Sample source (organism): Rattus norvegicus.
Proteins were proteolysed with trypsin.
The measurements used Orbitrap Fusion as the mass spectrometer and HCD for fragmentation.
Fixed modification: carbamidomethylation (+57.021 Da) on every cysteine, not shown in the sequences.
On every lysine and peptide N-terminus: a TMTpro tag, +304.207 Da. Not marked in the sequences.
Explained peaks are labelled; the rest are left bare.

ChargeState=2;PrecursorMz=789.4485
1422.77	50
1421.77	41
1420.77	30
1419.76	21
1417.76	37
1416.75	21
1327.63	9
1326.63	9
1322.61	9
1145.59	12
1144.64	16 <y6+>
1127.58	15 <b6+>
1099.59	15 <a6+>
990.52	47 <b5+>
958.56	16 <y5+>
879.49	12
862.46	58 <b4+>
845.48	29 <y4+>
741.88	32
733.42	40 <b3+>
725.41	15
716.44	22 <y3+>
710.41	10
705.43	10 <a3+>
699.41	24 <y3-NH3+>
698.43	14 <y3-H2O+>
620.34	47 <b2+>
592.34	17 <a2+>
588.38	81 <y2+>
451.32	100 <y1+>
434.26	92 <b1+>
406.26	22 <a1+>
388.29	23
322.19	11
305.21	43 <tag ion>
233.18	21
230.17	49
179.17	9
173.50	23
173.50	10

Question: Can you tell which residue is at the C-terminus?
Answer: It is lysine (K).

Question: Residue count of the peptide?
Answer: It contains 7 residues.

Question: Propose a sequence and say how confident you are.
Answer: EWLEQHK, probability 0.99

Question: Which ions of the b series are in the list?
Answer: b1, b2, b3, b4, b5 and b6.

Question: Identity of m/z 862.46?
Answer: That peak, m/z 862.46, is b4+: the first 4 residues (EWLE), charge 1+.